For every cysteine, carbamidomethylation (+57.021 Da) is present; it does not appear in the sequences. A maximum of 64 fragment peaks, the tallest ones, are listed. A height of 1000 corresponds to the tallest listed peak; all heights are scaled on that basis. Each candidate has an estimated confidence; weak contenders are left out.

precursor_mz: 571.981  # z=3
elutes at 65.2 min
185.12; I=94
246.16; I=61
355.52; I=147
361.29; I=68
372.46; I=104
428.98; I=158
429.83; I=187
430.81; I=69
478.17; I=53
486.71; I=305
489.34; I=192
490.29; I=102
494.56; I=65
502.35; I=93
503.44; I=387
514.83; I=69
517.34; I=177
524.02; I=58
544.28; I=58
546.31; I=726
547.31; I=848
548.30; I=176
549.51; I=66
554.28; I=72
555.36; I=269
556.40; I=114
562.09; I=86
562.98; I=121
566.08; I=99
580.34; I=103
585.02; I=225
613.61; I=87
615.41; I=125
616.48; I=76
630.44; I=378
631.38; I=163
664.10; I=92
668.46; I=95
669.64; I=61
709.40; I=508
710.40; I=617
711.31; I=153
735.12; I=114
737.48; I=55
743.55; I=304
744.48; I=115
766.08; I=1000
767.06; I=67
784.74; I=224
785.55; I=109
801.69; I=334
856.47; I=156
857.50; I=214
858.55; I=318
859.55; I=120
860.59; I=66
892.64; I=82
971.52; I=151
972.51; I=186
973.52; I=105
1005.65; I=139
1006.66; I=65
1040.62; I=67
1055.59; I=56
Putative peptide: KIAGFLLDFYGNEVK
Confidence: 99%
Not ruled out: none found
PTMs: none; Formula: C82H124N18O22; Explained intensity: 47%; Residues whose order the peaks leave open: K1-F5, N12-E13, V14-K15
Labelled peaks:
* 546.31 = y5
* 709.40 = y6
* 503.44 = b9 2+
* 630.44 = b6
* 858.55 = b8
* 486.71 = y8 2+
* 743.55 = b7
* 585.02 = b10 2+
* 784.74 = b14 2+ or y14-H2O 2+
* 489.34 = y4
* 429.83 = b8 2+
* 517.34 = b5
* 631.38 = b6 M+1
* 428.98 = y7 2+
* 856.47 = y7
* 971.52 = y8
* 1005.65 = b9
* 859.55 = b8 M+1
* 744.48 = b7 M+1
* 735.12 = b13 2+
* 372.46 = b7 2+
* 566.08 = parent-H2O 3+
* 613.61 = b11 2+
* 494.56 = b9-H2O 2+
* 1006.66 = b9 M+1
* 246.16 = y2

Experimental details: The material is from Cutibacterium granulosum DSM 20700. The proteins were cleaved with trypsin. Instrument and fragmentation method: Orbitrap Fusion Lumos, CID. Low-resolution MS/MS; allow 0.5 m/z on fragment masses.